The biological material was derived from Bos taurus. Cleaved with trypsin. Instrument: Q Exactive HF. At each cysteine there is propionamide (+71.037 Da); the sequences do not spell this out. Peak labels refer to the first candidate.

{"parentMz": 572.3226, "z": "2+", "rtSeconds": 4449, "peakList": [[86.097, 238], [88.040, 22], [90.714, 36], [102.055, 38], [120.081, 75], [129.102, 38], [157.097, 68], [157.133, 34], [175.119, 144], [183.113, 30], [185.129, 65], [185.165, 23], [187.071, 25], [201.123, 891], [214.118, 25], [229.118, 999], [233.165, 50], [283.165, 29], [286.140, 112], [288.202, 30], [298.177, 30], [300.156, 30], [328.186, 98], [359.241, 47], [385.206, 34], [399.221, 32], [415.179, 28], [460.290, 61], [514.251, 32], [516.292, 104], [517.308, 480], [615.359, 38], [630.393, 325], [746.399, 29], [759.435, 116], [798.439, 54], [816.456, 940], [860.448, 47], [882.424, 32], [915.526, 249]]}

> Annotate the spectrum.
* 175.119 = y1+ +R
* 288.202 = y2+ +I
* 359.241 = y3+ +A
* 460.290 = y4+ +T
* 517.308 = y5+ +G
* 630.393 = y6+ +L
* 759.435 = y7+ +E
* 816.456 = y8+ +G
* 915.526 = y9+ +V
* 229.118 = b2+ +DL
* 328.186 = b3+ +V
* 385.206 = b4+ +G
* 514.251 = b5+ +E
* 798.439 = y8-H2O+
* 88.040 = a1+
* 201.123 = a2+
* 129.102 = int(VG-CO)
* 157.097 = int(VG)
* 157.133 = int(AI-CO)
* 185.129 = int(AI)
* 187.071 = int(GE)
* 286.140 = int(VGE)
* 300.156 = int(GEL)
* 399.221 = int(LVGE)
* 86.097 = imm L/I
* 102.055 = imm E

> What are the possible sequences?
DLVGELGTAIR
How sure: high, 99%

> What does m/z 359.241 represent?
The ion observed at m/z 359.241 is y3+. It represents the last 3 residues (AIR), charge 1+.